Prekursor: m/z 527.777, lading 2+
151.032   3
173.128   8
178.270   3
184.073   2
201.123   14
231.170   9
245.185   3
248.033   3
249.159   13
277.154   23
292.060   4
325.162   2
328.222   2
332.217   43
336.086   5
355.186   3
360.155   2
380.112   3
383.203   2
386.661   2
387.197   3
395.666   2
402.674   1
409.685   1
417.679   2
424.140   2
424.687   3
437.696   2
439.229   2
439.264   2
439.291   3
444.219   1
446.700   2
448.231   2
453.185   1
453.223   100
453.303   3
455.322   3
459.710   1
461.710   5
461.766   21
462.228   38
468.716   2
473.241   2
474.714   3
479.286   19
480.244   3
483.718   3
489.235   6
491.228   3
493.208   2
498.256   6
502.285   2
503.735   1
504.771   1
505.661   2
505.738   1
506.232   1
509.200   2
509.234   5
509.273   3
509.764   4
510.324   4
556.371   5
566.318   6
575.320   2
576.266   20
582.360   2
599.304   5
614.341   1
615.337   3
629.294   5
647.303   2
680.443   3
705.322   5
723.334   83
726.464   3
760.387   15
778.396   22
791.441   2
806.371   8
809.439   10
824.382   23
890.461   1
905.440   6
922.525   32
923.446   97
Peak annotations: 173.128 -> int TV-28; 201.123 -> int TV; 231.170 -> y2; 249.159 -> a2; 277.154 -> b2; 332.217 -> y3; 479.286 -> y4; 489.235 -> b4; 566.318 -> y5; 576.266 -> b5; 647.303 -> int PDSFTV; 705.322 -> b6-18; 723.334 -> b6; 760.387 -> y7-18; 778.396 -> y7; 806.371 -> b7-18; 824.382 -> b7; 905.440 -> b8-18; 923.446 -> b8
Best match: IYPDSFTVL, 99%
Molecular formula: C51H75N9O15 | Calculated mass: 1053.5383 Da | Cleavages seen: 6 of 8 | Source protein: RWD domain-containing protein 1 (RWDD1, Q9H446)

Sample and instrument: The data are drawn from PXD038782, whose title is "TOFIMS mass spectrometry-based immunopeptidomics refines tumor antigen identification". Taxonomy: Homo sapiens. Sample details: extract: HLA ligand immunoaffinity purification; method: Orbitrap Fusion Lumos DDA. These peptides were analyzed without prior protease digestion. Peptides were fragmented with CID.